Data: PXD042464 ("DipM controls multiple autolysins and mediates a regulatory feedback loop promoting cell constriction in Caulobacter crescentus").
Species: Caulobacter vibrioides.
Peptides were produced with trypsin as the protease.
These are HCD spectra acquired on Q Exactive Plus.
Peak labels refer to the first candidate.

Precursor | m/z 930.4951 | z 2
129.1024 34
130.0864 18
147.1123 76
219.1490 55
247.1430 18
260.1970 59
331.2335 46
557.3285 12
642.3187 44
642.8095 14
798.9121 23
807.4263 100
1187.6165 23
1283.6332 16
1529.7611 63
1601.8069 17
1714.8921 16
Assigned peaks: 147.1123 [y1] | 260.1970 [y2] | 331.2335 [y3] | 807.4263 [y15(2+)] | 247.1430 [b2] | 1187.6165 [b11] | 1529.7611 [b14] | 129.1024 [y1-18] | 130.0864 [y1-17] | 798.9121 [y15-17(2+)] | 219.1490 [a2] | 642.3187 [internal-PGRETT]
Possible identities:
1. FVPGRETTVAELNDALK, probable
Mods: none
Chemical formula: C82H134N22O27
Monoisotopic mass: 1858.9789 Da
Error: -1.7 ppm
Share of listed intensity explained: 88%
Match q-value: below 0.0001
From protein: Glyceraldehyde 3-phosphate dehydrogenase (CCNA_03358, A0A0H3CEP3)
Residues: 247-263